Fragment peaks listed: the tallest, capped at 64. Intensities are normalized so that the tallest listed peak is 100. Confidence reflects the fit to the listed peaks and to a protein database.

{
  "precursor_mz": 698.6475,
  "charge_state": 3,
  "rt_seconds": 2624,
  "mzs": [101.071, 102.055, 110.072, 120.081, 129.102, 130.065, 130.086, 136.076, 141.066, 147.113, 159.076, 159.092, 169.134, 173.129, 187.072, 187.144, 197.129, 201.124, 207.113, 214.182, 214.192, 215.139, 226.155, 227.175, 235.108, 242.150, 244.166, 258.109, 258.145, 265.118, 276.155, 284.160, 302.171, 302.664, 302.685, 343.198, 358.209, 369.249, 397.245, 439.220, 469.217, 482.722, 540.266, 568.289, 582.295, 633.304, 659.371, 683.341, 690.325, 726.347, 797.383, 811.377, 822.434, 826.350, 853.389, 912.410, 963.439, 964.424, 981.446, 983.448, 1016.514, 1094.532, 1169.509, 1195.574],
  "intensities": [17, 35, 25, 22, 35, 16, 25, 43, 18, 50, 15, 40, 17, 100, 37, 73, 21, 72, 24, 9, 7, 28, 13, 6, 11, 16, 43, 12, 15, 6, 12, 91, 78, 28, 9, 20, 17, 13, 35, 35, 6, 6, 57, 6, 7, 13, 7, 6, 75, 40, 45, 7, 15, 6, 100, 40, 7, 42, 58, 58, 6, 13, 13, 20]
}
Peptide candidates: {"VPSHFNENGEADAWTYEK": "99%"}
Modified residues: none
Elemental formula: C93H128N24O32
Precursor mass error: +3.8 ppm
Share of listed intensity explained: 43%
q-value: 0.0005
Observed mass: 2092.921 Da
Order taken from the database: V1-P2, H4-F5, N6-E7, G9-E10
Assignments: E immonium = 102.055, H immonium = 110.072, F immonium = 120.081, y1-H2O = 129.102, y1-NH3 = 130.086, Y immonium = 136.076, y1 = 147.113, W immonium = 159.092, a2 = 169.134, b2 = 197.129, int(GEA) = 258.109, y2-H2O = 258.145, y2 = 276.155, b3 = 284.160, y3 = 439.220, int(PSHF) = 469.217, b9-H2O^2 = 482.722, y4 = 540.266, b5 = 568.289, y5 = 726.347, y6 = 797.383, b7 = 811.377, y7 = 912.410, b9-H2O = 964.424, y8 = 983.448, y10 = 1169.509

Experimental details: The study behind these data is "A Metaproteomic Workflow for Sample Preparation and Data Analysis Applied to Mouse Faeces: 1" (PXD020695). Methodological study of metaproteomics on mouse faeces, assessing sample preparation (with or without low speed centrifugation to remove debris) and data analysis strategies such as metagenome-derived versus single-organism databases and one- versus two-step searches. Metaproteome results are compared with metagenome taxonomy and function. Faecal microbial cells extracted in phosphate/Tween buffer, SDS lysis with bead beating, acetone/methanol precipitation, LysC/trypsin digestion, C18 StageTips; EASY-nLC 1200 with 20 cm C18 column, 113 min gradient, Q Exactive HF top-12 DDA with HCD. Sample details: organism: mouse gut metagenome; material: faeces. Proteins were subjected to digestion with trypsin. The spectra come from Q Exactive HF, and fragmentation was by HCD.